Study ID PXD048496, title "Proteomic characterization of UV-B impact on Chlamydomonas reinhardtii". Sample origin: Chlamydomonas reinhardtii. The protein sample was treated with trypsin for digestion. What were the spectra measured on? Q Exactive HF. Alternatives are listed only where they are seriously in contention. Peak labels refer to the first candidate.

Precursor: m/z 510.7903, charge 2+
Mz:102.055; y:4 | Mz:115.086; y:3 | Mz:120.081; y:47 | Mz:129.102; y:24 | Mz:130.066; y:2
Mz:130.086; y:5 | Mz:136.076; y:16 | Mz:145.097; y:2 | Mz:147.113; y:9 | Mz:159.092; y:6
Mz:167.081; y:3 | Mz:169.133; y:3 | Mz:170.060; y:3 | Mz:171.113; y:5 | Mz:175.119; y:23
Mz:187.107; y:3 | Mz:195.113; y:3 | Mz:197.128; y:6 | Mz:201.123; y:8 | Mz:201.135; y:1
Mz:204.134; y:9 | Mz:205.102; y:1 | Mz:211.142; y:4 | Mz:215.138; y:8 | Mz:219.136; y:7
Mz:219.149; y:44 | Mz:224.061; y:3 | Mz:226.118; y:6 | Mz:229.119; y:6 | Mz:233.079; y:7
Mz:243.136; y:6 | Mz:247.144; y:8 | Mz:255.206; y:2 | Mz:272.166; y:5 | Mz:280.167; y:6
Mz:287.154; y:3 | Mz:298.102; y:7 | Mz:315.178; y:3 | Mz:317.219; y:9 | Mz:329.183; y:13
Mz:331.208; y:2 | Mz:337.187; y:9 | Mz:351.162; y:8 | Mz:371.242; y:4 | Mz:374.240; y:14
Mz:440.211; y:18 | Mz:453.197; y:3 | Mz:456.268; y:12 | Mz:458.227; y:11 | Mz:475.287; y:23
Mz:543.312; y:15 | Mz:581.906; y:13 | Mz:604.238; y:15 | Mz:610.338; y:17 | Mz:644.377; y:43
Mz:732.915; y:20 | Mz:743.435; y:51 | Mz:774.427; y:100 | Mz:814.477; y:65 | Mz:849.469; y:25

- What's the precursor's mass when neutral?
  1019.566 Da = 2 × (m/z − 1.00728).

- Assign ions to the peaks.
  147.113 y1
204.134 y2
317.219 y3
374.240 y4
475.287 y5
247.144 b2
129.102 y1-H2O
130.086 y1-NH3
187.107 y2-NH3
219.149 a2
329.183 int. GITG
102.055 immonium E
120.081 immonium F

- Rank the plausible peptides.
  FVEGITGLGK
Match confidence: 99%

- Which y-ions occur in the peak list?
  y1, y2, y3, y4 and y5.

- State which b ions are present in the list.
  b2.

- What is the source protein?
  Uncharacterized protein (CHLRE_06g278203v5, A0A2K3DP46), residues 637 to 646.